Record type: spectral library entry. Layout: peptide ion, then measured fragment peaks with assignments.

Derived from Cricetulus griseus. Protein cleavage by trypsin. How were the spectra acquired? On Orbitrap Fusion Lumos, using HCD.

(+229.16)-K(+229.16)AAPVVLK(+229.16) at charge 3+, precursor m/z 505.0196
169.133 130 int(PV-CO)
178.261 556
197.128 108 int(PV)
230.170 905 cleaved tag
248.181 726
280.220 219
294.218 215 b1(2+)
299.062 101
301.059 91
315.739 455
329.736 506 b2(2+)
351.258 835
364.754 80
365.255 999 b3(2+)
376.276 733 y1
391.787 100
413.781 259 b4(2+)
416.243 92
449.317 404
463.315 635 b5(2+)
487.308 155
489.360 615 y2
512.850 363 b6(2+)
514.292 108
528.289 115
574.849 88
587.428 184 b1
588.428 586 y3
658.465 212 b2
677.963 269
679.967 376
687.497 173 y4
701.506 83 a3
729.502 310 b3
784.549 592 y5
855.587 92 y6
925.623 182 b5
1024.690 109 b6
1202.812 83
1204.807 134
Confidence in the match: 0.99

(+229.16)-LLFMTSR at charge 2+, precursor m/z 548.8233
120.081 249 imm F
136.076 119
158.093 103 y1-NH3
175.119 567 y1
178.261 999
230.170 653 cleaved tag
245.125 97 y2-NH3
248.181 232
261.160 72
262.151 48 y2
287.192 50
315.260 127 a1
343.255 212 b1
376.276 78
386.261 96
428.343 77 a2
456.339 322 b2
494.241 49 y4
499.345 220
526.810 54
539.819 52 parent-H2O(2+)
557.385 53
562.319 67
581.332 48
582.333 50
603.407 450 b3
641.308 85 y5
646.413 318
706.454 56 a4
734.448 188 b4
754.392 156 y6
781.481 54
809.476 113
835.499 48 b5
867.482 85
924.505 63
938.519 236
940.522 182
941.539 134
942.526 380
Confidence in the match: 0.99

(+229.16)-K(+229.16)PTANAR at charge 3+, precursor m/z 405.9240
158.093 93 y1-NH3
173.150 56
175.119 280 y1
178.261 235
186.153 84
188.160 77
229.130 46 y2-NH3
229.167 48
230.170 999 cleaved tag
247.197 130
248.181 234
252.134 58
280.220 408
294.218 116 b1(2+)
313.244 48
343.173 55 y3-NH3
376.277 46
384.189 52 int(PTAN)
384.263 51 b3-H2O(2+)
393.269 109 b3(2+)
414.789 126
428.786 134 b4(2+)
429.302 47
430.305 67
431.236 56 y4
431.303 46
432.312 65
433.310 88
471.811 106
485.809 126 b5(2+)
529.320 77
529.821 97
531.324 153
532.285 62 y5
612.310 72 y6-NH3
629.337 411 y6
899.508 46
901.512 103
905.527 130
907.520 153
Confidence in the match: 0.99

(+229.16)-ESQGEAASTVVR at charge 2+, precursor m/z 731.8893
175.119 886 y1
178.260 441
230.170 785 cleaved tag
248.181 130
257.161 215 y2-NH3
274.188 129 y2
331.219 364 a1
359.214 528 b1
380.688 228
416.206 447
446.245 261 b2
451.725 128
546.309 128 a3
561.336 101 y5
574.304 267 b3
631.325 197 b4
703.410 430 y7
709.876 135
722.885 278 parent-H2O(2+)
723.375 141 parent-NH3(2+)
760.368 810 b5
831.405 570 b6
889.474 395 y9
902.442 452 b7
971.464 191 b8-H2O
989.474 326 b8
1017.533 179 y10
1072.512 423 b9-H2O
1090.523 303 b9
1104.565 850 y11
1171.580 120 b10-H2O
1189.589 203 b10
1233.609 292
1287.629 102
1288.642 144
1290.635 201
1304.645 421
1305.646 915
1307.655 691
1308.652 999
Confidence in the match: 0.99

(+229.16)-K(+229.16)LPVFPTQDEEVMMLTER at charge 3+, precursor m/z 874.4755
120.081 117 imm F
175.119 249 y1
178.261 248
230.170 472 cleaved tag
248.181 153
280.220 161
294.218 250 b1(2+)
336.763 373
350.760 603 b2(2+)
376.276 90
377.292 98
399.286 245 b3(2+)
405.209 83 y3
434.823 999
442.193 114 int(PTQD)
448.327 93
448.820 841 b4(2+)
508.358 412
522.355 462 b5(2+)
559.434 107 a1
587.428 556 b1
649.334 126 y5
672.517 138 a2
700.512 465 b2
742.948 116 b9(2+)
780.374 272 y6
868.639 253 a4
871.990 116 b11(2+)
879.443 264 y7
896.634 334 b4
1008.485 242 y8
1015.707 178 a5
1043.702 250 b5
1137.527 433 y9
1252.555 326 y10
1363.589 151 y11-NH3
1380.613 174 y11
1481.661 220 y12
1578.713 484 y13
1725.780 87 y14
Confidence in the match: 0.99

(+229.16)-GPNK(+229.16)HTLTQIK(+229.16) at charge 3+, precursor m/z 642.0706
155.126 101
230.170 999 cleaved tag
248.181 425
287.192 140 b1
376.277 554 y1
414.279 149
428.276 140 b4(2+)
482.809 338
489.361 324 y2
496.807 466 b5(2+)
525.317 157
533.334 204
538.326 113 b6-H2O(2+)
547.331 364 b6(2+)
589.875 136
603.873 248 b7(2+)
617.419 260 y3
627.395 120
636.067 303 parent-H2O(3+)
645.391 134 b8-H2O(2+)
654.396 135 b8(2+)
704.428 102
709.420 116 b9-H2O(2+)
718.425 310 b9(2+)
718.468 460 y4
774.968 133 b10(2+)
819.510 126 y10(2+)
831.551 365 y5
848.021 215
875.031 166
876.535 214
883.539 526
885.543 887
932.599 335 y6
1069.658 187 y7
1607.946 161
1609.951 107
1611.947 127
1613.966 107
1615.960 278
Confidence in the match: 0.99